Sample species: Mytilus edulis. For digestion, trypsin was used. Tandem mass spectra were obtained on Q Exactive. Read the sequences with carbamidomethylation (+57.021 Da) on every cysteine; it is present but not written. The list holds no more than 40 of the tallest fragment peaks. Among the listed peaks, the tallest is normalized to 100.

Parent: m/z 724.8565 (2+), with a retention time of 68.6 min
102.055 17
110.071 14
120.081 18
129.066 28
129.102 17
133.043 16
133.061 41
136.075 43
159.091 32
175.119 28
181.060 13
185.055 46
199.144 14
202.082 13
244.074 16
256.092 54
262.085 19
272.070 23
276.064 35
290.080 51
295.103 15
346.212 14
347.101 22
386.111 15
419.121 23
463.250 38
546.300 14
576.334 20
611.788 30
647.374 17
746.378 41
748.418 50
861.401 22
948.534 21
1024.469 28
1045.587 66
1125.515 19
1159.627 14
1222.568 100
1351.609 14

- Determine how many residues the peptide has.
  Residues: 14.

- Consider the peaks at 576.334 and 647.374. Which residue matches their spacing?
  Subtraction gives 71.040, which matches the residue mass of alanine (A) (71.037).

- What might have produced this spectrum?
  ECNPSLTAITGGTK, probability 99%

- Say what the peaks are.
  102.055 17 a1
110.071 14 unassigned
120.081 18 unassigned
129.066 28 unassigned
129.102 17 y1-H2O
133.043 16 imm C(cam)
133.061 41 unassigned
136.075 43 unassigned
159.091 32 unassigned
175.119 28 unassigned
181.060 13 unassigned
185.055 46 unassigned
199.144 14 unassigned
202.082 13 unassigned
244.074 16 unassigned
256.092 54 unassigned
262.085 19 a2
272.070 23 b2-H2O
276.064 35 unassigned
290.080 51 b2
295.103 15 unassigned
346.212 14 unassigned
347.101 22 unassigned
386.111 15 b3-H2O
419.121 23 unassigned
463.250 38 y5
546.300 14 unassigned
576.334 20 y6
611.788 30 unassigned
647.374 17 y7
746.378 41 unassigned
748.418 50 y8
861.401 22 unassigned
948.534 21 y10
1024.469 28 unassigned
1045.587 66 y11
1125.515 19 unassigned
1159.627 14 y12
1222.568 100 unassigned
1351.609 14 unassigned
Apparently also in the isolation window: DCAWCEEPTYDAENKER (3+), giving 175.119 is y1; 276.064 is b2; 347.101 is b3; 546.300 is y4; 746.378 is y6; 861.401 is y7; 1024.469 is y8; 1125.515 is y9; 1222.568 is y10; 1351.609 is y11